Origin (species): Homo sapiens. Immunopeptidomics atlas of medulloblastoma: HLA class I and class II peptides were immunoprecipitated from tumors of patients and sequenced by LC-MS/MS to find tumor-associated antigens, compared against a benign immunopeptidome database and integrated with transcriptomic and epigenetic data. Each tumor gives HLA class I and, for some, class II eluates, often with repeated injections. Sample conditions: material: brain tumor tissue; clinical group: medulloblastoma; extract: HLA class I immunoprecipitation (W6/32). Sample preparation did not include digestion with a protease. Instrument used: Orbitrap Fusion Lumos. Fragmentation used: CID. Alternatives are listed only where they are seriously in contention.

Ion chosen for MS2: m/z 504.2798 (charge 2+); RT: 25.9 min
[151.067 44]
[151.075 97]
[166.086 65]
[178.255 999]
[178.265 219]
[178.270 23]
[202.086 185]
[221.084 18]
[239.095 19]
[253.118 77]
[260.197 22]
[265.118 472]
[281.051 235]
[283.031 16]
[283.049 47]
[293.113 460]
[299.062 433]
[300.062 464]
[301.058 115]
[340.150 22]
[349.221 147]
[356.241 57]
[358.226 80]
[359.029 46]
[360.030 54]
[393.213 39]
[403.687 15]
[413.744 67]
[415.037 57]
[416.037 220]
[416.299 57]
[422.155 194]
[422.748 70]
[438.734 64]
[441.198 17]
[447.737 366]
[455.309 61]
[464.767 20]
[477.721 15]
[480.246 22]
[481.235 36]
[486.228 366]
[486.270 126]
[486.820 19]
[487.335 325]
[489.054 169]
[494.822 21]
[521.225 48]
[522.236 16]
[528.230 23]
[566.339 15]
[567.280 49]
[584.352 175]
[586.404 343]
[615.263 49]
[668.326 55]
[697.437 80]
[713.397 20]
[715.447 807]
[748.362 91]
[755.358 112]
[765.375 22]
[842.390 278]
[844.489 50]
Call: YEEVARKL
Certainty: very high
Modifications: none
Monoisotopic mass: 1006.5447 Da
Order not shown by the fragments: none
Labelled peaks:
[151.067 44] [?]
[151.075 97] [?]
[166.086 65] [?]
[178.255 999] [?]
[178.265 219] [?]
[178.270 23] [?]
[202.086 185] [?]
[221.084 18] [?]
[239.095 19] [?]
[253.118 77] [?]
[260.197 22] [y2]
[265.118 472] [a2]
[281.051 235] [?]
[283.031 16] [?]
[283.049 47] [?]
[293.113 460] [b2]
[299.062 433] [?]
[300.062 464] [?]
[301.058 115] [?]
[340.150 22] [?]
[349.221 147] [y6-H2O^2]
[356.241 57] [internal ARK]
[358.226 80] [y6^2]
[359.029 46] [?]
[360.030 54] [?]
[393.213 39] [?]
[403.687 15] [?]
[413.744 67] [y7-H2O^2]
[415.037 57] [?]
[416.037 220] [?]
[416.299 57] [y3]
[422.155 194] [b3]
[422.748 70] [y7^2]
[438.734 64] [b7^2]
[441.198 17] [?]
[447.737 366] [?]
[455.309 61] [internal VARK]
[464.767 20] [?]
[477.721 15] [?]
[480.246 22] [?]
[481.235 36] [?]
[486.228 366] [?]
[486.270 126] [?]
[486.820 19] [?]
[487.335 325] [y4]
[489.054 169] [?]
[494.822 21] [?]
[521.225 48] [b4]
[522.236 16] [?]
[528.230 23] [?]
[566.339 15] [?]
[567.280 49] [?]
[584.352 175] [?]
[586.404 343] [y5]
[615.263 49] [?]
[668.326 55] [?]
[697.437 80] [y6-H2O]
[713.397 20] [?]
[715.447 807] [y6]
[748.362 91] [b6]
[755.358 112] [?]
[765.375 22] [?]
[842.390 278] [?]
[844.489 50] [y7]